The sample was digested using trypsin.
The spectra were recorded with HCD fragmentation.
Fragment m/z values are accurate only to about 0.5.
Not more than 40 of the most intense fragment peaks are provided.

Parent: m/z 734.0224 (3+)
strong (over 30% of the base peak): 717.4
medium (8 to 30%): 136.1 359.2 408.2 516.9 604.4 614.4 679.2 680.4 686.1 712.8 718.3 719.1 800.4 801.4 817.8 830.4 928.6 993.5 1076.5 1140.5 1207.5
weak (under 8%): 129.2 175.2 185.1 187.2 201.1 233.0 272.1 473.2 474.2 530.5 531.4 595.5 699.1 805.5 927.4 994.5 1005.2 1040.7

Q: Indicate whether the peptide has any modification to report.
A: Yes. The peptide carries the following: oxidation on M10.

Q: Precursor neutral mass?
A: 2199.045 Da [(m/z − 1.00728) × 3].

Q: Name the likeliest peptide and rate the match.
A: KNQDSINPYM[+15.9949]YLPFGSGPR
Confidence: 99%

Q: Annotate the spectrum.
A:
  136.1 immonium Y
  175.2 y1
  272.1 y2
  359.2 y7++
  473.2 y5
  604.4 b10++
  686.1 b11++ or b6
  717.4 y7
  718.3 y7 13C
  800.4 b7
  801.4 b7 13C
  805.5 y14-H2O++
  830.4 y8
  927.4 b16-H2O++
  993.5 y9
  994.5 y9 13C
  1140.5 y10
  1207.5 b10